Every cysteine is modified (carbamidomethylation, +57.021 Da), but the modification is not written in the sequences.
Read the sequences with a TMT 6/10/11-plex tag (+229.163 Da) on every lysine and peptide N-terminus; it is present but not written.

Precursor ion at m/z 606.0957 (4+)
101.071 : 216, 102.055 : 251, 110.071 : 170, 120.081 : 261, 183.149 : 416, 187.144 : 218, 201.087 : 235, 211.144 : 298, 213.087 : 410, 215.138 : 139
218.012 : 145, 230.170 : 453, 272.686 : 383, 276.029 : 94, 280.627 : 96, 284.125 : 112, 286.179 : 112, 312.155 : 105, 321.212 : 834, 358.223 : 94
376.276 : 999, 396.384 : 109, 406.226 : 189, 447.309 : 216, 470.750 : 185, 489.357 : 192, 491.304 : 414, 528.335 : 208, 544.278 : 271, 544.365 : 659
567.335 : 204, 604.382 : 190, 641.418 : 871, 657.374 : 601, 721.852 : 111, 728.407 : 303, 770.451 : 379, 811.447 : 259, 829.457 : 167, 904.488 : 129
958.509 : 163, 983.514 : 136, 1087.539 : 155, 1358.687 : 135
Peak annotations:
ion	m/z
y1	376.276
y2	447.309
y3	544.365
y3^2	272.686
y4	641.418
y4^2	321.212
b1	358.223
b3	528.335
b4	657.374
b5	728.407
b6	829.457
b7	958.509
b8	1087.539
b11	1358.687
b6-H2O	811.447
int. PL-CO	183.149
int. EA	201.087
int. PL	211.144
imm(Q)	101.071
imm(E)	102.055
cleaved tag	230.170
Proposed sequence: QGIEATEEAAEVPLLPPAK (0.99)
Modified residues: only the fixed ones
Precursor mass error: -1.3 ppm
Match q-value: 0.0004
Measured neutral mass: 2420.354 Da

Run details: The sample was prepared from Gallus gallus. The sample: strain: specific-pathogen-free chicken; material: bursa of Fabricius; fraction: 5. Digestion enzyme: trypsin. Peptides were fragmented with HCD and the spectra were recorded on Q Exactive Plus.